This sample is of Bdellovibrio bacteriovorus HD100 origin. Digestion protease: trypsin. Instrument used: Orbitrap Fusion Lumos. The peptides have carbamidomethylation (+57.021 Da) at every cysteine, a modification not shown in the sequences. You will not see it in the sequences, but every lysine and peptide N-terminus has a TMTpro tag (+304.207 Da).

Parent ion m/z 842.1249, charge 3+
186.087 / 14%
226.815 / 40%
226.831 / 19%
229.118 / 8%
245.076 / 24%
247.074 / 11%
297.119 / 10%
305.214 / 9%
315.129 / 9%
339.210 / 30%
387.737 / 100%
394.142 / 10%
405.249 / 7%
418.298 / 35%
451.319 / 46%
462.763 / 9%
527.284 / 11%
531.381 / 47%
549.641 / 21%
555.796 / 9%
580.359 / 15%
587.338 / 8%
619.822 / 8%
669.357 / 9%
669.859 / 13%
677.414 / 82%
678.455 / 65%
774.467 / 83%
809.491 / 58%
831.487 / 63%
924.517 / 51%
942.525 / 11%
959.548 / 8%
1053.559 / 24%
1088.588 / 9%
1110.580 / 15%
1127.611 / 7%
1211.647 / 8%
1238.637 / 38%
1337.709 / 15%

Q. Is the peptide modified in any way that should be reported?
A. Negative.

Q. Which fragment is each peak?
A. y1 +K = 451.319, y2 +E = 580.359, y3 +P = 677.414, y3^2 = 339.210, y4 +P = 774.467, y4^2 = 387.737, y5 +G = 831.487, y6 +Q = 959.548, y7 +E = 1088.588, b1 +I = 418.298, b2 +L = 531.381, b3 +F = 678.455, b4 +M = 809.491, b5 +D = 924.517, b6 +E = 1053.559, b7 +G = 1110.580, b8 +Q = 1238.637, b9 +V = 1337.709, y6-NH3 = 942.525, internal-GQ = 186.087, internal-VE = 229.118, internal-DE = 245.076, internal-MD = 247.074, internal-EGQ-H2O = 297.119, internal-EGQ = 315.129, internal-FMD = 394.142, cleaved tag = 305.214

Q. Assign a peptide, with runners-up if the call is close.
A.
  ILFMDEGQVVEQGPPEK (confidence 99%)

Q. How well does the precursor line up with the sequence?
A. The calculated value is m/z 842.1253, and the resulting error is -0.4 ppm.

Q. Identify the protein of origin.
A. Similar to amino acid ABC transporter, ATP-binding protein (glnQ, Q6MPM5), residues 206 to 222.

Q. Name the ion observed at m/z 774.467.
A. The signal at m/z 774.467 is annotated y4: the last 4 residues (PPEK), charge 1+.

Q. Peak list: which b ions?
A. b1, b2, b3, b4, b5, b6, b7, b8 and b9.